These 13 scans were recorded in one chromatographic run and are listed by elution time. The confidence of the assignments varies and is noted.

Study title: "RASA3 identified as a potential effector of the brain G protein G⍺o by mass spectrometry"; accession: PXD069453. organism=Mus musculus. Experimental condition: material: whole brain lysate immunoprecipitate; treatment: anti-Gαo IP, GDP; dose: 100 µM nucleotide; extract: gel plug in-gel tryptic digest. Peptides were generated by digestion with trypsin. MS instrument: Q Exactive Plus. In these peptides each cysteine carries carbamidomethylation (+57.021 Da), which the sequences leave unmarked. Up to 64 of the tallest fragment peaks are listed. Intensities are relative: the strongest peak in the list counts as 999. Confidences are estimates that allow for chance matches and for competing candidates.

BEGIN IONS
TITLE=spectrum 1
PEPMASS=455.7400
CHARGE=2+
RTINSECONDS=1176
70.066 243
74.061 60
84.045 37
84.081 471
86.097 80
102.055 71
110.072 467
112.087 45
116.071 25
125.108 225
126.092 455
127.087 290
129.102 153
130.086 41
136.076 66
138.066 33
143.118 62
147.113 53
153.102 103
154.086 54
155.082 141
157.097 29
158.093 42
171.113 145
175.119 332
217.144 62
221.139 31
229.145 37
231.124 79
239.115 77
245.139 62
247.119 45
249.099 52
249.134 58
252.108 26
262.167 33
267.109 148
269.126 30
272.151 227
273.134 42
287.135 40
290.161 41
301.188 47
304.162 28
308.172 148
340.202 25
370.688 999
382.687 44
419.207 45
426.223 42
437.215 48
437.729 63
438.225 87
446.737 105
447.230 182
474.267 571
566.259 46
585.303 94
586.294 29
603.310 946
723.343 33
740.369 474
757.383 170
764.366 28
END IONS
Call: [Acetyl]-KHEGLER (fairly confident)
Elemental formula: C38H63N13O13 | Bond coverage: 5 of 6 | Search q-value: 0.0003 | Neutral mass: 909.465 Da
Fragment ions: y1 = 175.119 | y2 = 304.162 | y4 = 474.267 | y5 = 603.310 | y6 = 740.369 | y6++ = 370.688 | b1 = 171.113 | b2 = 308.172 | b3 = 437.215 | y1-NH3 = 158.093 | y2-NH3 = 287.135 | y5-H2O = 585.303 | y6-NH3 = 723.343 | b2-H2O = 290.161 | b3-H2O = 419.207 | a1 = 143.118 | precursor-H2O++ = 446.737 | precursor-NH3++ = 447.230 | internal-HE-CO = 239.115 | internal-HE-H2O = 249.099 | internal-HE = 267.109 | immonium E-H2O = 84.045 | immonium K-NH3 = 84.081 | immonium L/I = 86.097 | immonium E = 102.055 | immonium H = 110.072 | immonium R-NH3 = 112.087

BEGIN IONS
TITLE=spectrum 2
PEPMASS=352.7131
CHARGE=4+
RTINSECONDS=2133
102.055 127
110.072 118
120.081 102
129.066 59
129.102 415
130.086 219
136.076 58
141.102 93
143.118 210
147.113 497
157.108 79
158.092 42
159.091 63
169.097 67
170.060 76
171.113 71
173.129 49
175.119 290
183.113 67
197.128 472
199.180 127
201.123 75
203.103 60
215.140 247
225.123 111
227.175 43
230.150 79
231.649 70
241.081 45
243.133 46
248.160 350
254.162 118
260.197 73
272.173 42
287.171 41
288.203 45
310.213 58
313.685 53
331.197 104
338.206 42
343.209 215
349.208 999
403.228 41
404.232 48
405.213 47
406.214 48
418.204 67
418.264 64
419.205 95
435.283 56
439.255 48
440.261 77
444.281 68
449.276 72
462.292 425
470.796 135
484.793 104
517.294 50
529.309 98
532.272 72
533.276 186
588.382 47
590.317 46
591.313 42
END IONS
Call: RPPPPRPVAPPAR (fairly confident)
Elemental formula: C64H106N22O14 | Bond coverage: 5 of 12 | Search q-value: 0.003 | Neutral mass: 1406.823 Da
Fragment ions: y1 = 175.119 | y3 = 343.209 | y4 = 440.261 | b2 = 254.162 | b8++ = 449.276 | b9++ = 484.793 | y1-H2O = 157.108 | y1-NH3 = 158.092

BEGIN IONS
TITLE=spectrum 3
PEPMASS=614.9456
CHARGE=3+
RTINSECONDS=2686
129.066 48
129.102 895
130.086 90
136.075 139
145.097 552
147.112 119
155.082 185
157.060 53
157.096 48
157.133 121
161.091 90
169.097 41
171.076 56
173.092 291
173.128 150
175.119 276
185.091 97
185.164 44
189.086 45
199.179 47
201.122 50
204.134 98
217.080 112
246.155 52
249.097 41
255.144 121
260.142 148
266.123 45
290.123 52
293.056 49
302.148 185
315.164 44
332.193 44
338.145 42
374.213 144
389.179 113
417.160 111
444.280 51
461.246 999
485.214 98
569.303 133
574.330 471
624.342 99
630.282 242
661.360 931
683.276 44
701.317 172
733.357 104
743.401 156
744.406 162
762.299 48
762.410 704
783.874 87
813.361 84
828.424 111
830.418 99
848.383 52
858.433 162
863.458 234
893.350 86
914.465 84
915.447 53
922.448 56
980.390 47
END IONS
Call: MKEGMSN[Deamidated]NSTTSISQAR (tentative); or MKEGMSNN[Deamidated]STTSISQAR (tentative)
Positional isomers that this scan does not fully resolve.
Neutral mass: 1841.815 Da
Fragment ions, assuming the first: y1 = 175.119 | y2 = 246.155 | y3 = 374.213 | y4 = 461.246 | y5 = 574.330 | y6 = 661.360 | y7 = 762.410 | y8 = 863.458 | b2 = 260.142 | b8 = 893.350 | y7-H2O = 744.406 | internal-ST-CO = 161.091 | internal-ST-H2O = 171.076 | internal-SI-CO = 173.128 | internal-ST = 189.086 | internal-SI = 201.122 | internal-KEG = 315.164

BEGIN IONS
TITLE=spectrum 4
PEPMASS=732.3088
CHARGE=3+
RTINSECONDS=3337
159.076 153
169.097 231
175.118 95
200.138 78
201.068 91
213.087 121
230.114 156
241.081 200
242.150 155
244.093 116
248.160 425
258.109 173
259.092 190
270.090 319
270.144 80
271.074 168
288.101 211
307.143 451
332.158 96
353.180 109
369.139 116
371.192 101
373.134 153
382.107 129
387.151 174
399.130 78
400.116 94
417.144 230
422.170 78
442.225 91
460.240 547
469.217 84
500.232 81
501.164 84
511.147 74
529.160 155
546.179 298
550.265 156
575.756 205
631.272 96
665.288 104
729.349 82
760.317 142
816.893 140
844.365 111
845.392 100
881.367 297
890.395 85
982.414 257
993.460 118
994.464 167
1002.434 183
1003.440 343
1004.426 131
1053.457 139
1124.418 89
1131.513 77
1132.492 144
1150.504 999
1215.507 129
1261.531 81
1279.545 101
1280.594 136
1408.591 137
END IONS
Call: [Acetyl]-MNEEIQEEPATSEDKDCK (tentative)
Neutral mass: 2193.905 Da
Fragment ions: y2 = 307.143 | y3 = 422.170 | y4 = 550.265 | y5 = 665.288 | y7 = 881.367 | y8 = 982.414 | y9 = 1053.457 | y10 = 1150.504 | y10++ = 575.756 | y11 = 1279.545 | y12 = 1408.591 | b2 = 288.101 | b3 = 417.144 | y10-H2O = 1132.492 | y11-H2O = 1261.531 | y11-H2O++ = 631.272 | y13-NH3++ = 760.317 | y17-H2O++ = 1002.434 | b2-H2O = 270.090 | b2-NH3 = 271.074 | b3-H2O = 399.130 | b3-NH3 = 400.116 | b4-NH3 = 529.160 | internal-PA = 169.097 | internal-QE-CO = 230.114 | internal-EE-H2O = 241.081 | internal-IQ = 242.150 | internal-NE = 244.093 | internal-QE = 258.109 | internal-EE = 259.092 | internal-PAT = 270.144 | internal-EIQ-H2O = 353.180 | internal-QEE-H2O = 369.139 | internal-EIQ = 371.192 | internal-NEE = 373.134 | internal-QEE = 387.151 | internal-EEIQ = 500.232

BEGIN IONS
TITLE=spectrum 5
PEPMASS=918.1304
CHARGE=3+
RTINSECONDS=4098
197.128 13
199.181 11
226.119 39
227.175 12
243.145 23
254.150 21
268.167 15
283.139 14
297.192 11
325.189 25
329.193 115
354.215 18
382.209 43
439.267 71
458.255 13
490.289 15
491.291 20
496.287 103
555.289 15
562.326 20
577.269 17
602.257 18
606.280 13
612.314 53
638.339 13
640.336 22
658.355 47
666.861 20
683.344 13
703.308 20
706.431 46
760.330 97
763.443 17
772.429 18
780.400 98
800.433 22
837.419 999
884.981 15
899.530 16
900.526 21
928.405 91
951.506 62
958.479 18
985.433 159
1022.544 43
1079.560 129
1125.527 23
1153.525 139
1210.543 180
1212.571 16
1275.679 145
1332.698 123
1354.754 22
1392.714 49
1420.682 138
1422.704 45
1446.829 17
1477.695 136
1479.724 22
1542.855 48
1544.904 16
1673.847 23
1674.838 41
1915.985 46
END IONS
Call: none found
Neutral mass: 2751.369 Da

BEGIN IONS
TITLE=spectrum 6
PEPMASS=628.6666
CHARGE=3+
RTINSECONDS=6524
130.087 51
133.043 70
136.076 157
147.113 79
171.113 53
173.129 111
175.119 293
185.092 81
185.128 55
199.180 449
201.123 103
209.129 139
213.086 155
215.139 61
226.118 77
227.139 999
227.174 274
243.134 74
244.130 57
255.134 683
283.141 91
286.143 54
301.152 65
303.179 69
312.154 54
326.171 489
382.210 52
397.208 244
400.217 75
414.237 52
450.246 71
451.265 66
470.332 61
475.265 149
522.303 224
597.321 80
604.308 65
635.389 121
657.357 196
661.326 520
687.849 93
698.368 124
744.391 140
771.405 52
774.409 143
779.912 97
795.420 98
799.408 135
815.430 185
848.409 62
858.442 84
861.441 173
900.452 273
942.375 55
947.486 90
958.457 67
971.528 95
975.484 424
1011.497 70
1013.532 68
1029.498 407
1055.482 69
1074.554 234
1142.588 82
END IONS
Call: [Delta:H(2)C(2)]-DLAALGDKVNSLGETAQR (fairly confident)
Bond coverage: 13 of 17 | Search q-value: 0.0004 | Neutral mass: 1882.978 Da
Fragment ions: y1 = 175.119 | y2 = 303.179 | y4 = 475.265 | y5 = 604.308 | y6 = 661.326 | y7 = 774.409 | y8 = 861.441 | y9 = 975.484 | y10 = 1074.554 | y13++ = 687.849 | y14++ = 744.391 | y15++ = 779.912 | y16++ = 815.430 | b2 = 255.134 | b3 = 326.171 | b4 = 397.208 | y9-NH3 = 958.457 | y15-NH3++ = 771.405 | a2 = 227.139 | internal-LG = 171.113 | internal-SL-CO = 173.129 | internal-LA = 185.128 | internal-SL = 201.123 | internal-DK = 244.130 | internal-GDK = 301.152 | internal-GDKV = 400.217 | internal-LGDK = 414.237

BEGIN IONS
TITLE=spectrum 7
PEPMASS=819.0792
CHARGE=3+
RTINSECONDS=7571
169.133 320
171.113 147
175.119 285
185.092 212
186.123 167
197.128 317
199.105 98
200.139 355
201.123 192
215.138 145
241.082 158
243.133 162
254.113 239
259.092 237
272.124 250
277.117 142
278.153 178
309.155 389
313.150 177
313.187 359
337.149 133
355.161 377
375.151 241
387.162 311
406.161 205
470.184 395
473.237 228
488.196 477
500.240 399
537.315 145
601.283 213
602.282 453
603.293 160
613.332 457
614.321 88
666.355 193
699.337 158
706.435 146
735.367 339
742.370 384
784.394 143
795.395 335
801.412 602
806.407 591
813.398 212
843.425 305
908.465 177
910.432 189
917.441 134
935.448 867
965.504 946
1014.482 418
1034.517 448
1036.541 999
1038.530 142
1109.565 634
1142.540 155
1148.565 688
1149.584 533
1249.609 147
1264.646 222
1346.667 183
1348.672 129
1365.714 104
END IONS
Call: AKPVFEEPPNPTNVEASLQQ[Deamidated]MK (tentative); or AKPVFEEPPNPTNVEASLQ[Deamidated]QMK (tentative)
Positional isomers that this scan does not fully resolve.
Neutral mass: 2454.216 Da
Fragment ions, assuming the first: y2 = 278.153 | y6 = 735.367 | y7 = 806.407 | y8 = 935.448 | y9 = 1034.517 | y10 = 1148.565 | y11 = 1249.609 | y12 = 1346.667 | y21+++ = 795.395 | b2 = 200.139 | b7 = 801.412 | b10 = 1109.565 | y8-H2O = 917.441 | b7-NH3 = 784.394 | precursor-NH3+++ = 813.398 | internal-PPN = 309.155 | internal-NPT = 313.150 | internal-FEE = 406.161 | internal-PVFE = 473.237 | internal-PVFEE = 602.282 | internal-PVFEEP = 699.337

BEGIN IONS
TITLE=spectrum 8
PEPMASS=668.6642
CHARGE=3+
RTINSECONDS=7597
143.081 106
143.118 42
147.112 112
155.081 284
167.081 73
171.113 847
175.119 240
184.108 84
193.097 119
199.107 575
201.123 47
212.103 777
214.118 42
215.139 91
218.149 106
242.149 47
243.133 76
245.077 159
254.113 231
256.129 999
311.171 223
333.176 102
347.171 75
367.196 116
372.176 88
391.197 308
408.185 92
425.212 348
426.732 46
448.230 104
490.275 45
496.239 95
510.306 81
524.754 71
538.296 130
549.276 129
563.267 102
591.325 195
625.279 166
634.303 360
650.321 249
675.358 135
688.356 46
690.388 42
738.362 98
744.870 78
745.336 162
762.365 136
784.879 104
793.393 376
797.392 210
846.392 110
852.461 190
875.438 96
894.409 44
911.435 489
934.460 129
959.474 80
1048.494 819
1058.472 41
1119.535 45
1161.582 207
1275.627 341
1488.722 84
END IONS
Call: [Delta:H(2)C(2)]-TAGYPNVNIHNFTTSWR (fairly confident)
Bond coverage: 13 of 16 | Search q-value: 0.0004 | Neutral mass: 2002.971 Da
Fragment ions: y1 = 175.119 | y3 = 448.230 | y4 = 549.276 | y5 = 650.321 | y6 = 797.392 | y7 = 911.435 | y8 = 1048.494 | y8++ = 524.754 | y9 = 1161.582 | y10 = 1275.627 | y12 = 1488.722 | y12++ = 744.870 | y13++ = 793.393 | b2 = 199.107 | b3 = 256.129 | y7-NH3 = 894.409 | y13-NH3++ = 784.879 | a2 = 171.113 | internal-PN-CO = 184.108 | internal-PN = 212.103 | internal-NV = 214.118 | internal-PNV = 311.171 | internal-PNVN = 425.212 | internal-PNVNI = 538.296 | internal-PNVNIH = 675.358

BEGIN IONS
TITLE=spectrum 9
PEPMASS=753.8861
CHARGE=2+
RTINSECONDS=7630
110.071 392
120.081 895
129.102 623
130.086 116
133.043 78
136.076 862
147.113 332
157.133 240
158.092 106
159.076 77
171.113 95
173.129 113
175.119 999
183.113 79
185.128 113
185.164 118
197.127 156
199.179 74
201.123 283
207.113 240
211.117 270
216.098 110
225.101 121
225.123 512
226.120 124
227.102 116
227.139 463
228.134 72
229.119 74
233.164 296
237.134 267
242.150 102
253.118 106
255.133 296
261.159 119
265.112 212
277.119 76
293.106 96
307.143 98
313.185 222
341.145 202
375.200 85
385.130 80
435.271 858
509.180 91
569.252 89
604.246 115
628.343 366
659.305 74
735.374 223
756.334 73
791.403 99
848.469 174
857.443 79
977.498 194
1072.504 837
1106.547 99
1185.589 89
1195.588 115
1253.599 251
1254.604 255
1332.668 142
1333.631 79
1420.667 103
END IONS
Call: [Delta:H(2)C(2)]-ARFEELNADLFR (leaning)
Neutral mass: 1505.758 Da
Fragment ions: y1 = 175.119 | y3 = 435.271 | y6 = 735.374 | y7 = 848.469 | y8 = 977.498 | y9 = 1106.547 | y10 = 1253.599 | b5 = 659.305 | b9 = 1072.504 | b10 = 1185.589 | b11 = 1332.668 | y1-NH3 = 158.092 | b2-NH3 = 237.134 | immonium F = 120.081 | y10 iso1 = 1254.604

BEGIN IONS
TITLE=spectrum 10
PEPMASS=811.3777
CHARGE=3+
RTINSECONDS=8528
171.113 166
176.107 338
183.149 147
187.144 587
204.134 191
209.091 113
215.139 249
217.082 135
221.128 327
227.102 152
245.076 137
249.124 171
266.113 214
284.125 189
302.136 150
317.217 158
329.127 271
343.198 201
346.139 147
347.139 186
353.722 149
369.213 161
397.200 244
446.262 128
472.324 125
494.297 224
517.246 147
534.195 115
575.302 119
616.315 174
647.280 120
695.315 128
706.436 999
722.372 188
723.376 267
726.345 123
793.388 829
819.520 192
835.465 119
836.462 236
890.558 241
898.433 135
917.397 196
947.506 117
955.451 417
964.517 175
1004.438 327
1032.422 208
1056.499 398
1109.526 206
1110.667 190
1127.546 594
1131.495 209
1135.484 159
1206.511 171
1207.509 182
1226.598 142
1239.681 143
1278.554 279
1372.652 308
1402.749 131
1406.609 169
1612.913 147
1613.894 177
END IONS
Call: VSCLGVTDDGMAVATGSW[Oxidation]DSFLK (leaning)
Neutral mass: 2431.111 Da
Fragment ions: y3++ = 204.134 | y4 = 494.297 | y7 = 898.433 | y8 = 955.451 | y9 = 1056.499 | y10 = 1127.546 | y11 = 1226.598 | b3 = 347.139 | b5 = 517.246 | b6 = 616.315 | b10 = 1004.438 | b11 = 1135.484 | b12 = 1206.511 | y6-H2O = 793.388 | y6-H2O++ = 397.200 | y10-H2O = 1109.526 | b3-H2O = 329.127 | internal-AVAT = 343.198 | b12 iso1 = 1207.509

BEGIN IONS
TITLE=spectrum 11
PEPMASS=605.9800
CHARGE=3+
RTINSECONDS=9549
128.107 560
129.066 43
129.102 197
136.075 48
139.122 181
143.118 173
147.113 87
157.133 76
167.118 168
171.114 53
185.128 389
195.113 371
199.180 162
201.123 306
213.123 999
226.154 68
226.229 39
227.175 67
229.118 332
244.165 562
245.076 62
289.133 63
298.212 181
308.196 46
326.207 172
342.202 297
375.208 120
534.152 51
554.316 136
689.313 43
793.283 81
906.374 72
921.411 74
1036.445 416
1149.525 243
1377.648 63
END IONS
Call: [Acetyl]-LGILDLLDEECKMPK (fairly confident)
Elemental formula: C79H134N18O26S2 | Bond coverage: 10 of 14 | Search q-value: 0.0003 | Neutral mass: 1814.918 Da
Fragment ions: y1 = 147.113 | y2 = 244.165 | y3 = 375.208 | y7 = 921.411 | y8 = 1036.445 | y9 = 1149.525 | y11 = 1377.648 | y11++ = 689.313 | b2 = 213.123 | b3 = 326.207 | b5 = 554.316 | y1-H2O = 129.102 | y2-H2O = 226.154 | b2-H2O = 195.113 | b3-H2O = 308.196 | a1 = 128.107 | a2 = 185.128 | a3 = 298.212 | internal-GI-CO = 143.118 | internal-GI = 171.114 | internal-IL-CO = 199.180 | internal-LD-CO = 201.123 | internal-IL = 227.175 | internal-LD = 229.118 | internal-DE = 245.076 | internal-CK = 289.133 | internal-ILD = 342.202 | internal-DEEC = 534.152

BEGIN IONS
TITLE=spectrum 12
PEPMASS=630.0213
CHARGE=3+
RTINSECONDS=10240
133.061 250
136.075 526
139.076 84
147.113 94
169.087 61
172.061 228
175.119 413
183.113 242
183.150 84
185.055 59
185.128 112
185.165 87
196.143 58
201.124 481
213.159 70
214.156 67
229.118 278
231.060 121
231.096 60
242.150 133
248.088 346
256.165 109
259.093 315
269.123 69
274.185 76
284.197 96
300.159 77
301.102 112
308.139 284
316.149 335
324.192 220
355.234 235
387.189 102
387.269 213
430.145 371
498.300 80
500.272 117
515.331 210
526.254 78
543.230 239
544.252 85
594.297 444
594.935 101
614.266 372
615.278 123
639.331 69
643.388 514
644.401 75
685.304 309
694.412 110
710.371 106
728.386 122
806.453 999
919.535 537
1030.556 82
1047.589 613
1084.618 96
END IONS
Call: Q[Deamidated]VLSDLAIQIYQQLVR (confident)
Elemental formula: C85H142N22O26 | Bond coverage: 11 of 15 | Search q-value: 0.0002 | Neutral mass: 1887.042 Da
Fragment ions: y1 = 175.119 | y2 = 274.185 | y3 = 387.269 | y4 = 515.331 | y5 = 643.388 | y6 = 806.453 | y7 = 919.535 | y8 = 1047.589 | b2 = 229.118 | b5 = 544.252 | b7 = 728.386 | y4-NH3 = 498.300 | y8-NH3 = 1030.556 | b3-H2O = 324.192 | b5-H2O = 526.254 | b6-H2O = 639.331 | b7-H2O = 710.371 | a2 = 201.124 | internal-LA = 185.128 | internal-VL-CO = 185.165 | internal-VL = 213.159 | internal-IQ-CO = 214.156 | internal-IQ = 242.150 | internal-LSD = 316.149 | internal-IQI = 355.234 | internal-SDLA = 387.189 | immonium Y = 136.075

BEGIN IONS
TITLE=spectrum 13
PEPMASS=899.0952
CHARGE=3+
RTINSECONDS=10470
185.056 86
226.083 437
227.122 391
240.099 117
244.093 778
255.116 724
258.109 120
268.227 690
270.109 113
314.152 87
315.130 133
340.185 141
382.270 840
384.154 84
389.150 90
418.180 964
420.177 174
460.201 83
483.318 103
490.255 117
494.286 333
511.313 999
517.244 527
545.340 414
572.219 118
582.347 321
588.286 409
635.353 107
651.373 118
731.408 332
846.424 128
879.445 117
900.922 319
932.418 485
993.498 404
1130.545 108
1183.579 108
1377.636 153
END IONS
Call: [Myristoyl]-GNEASYPLEM[Oxidation]CSHFDADEIKR (leaning); or [Myristoyl]-GNEASYP[Oxidation]LEMCSHFDADEIKR (doubtful)
Positional isomers that this scan does not fully resolve.
Neutral mass: 2694.264 Da
Fragment ions, assuming the first: y4 = 545.340 | y6 = 731.408 | y7 = 846.424 | y8 = 993.498 | y9 = 1130.545 | y11 = 1377.636 | y15++ = 932.418 | b1 = 268.227 | b2 = 382.270 | b3 = 511.313 | b4 = 582.347 | b3-NH3 = 494.286 | b5-H2O = 651.373 | a3 = 483.318 | internal-NE-H2O = 226.083 | internal-NE = 244.093 | internal-NEA = 315.130 | internal-PLE = 340.185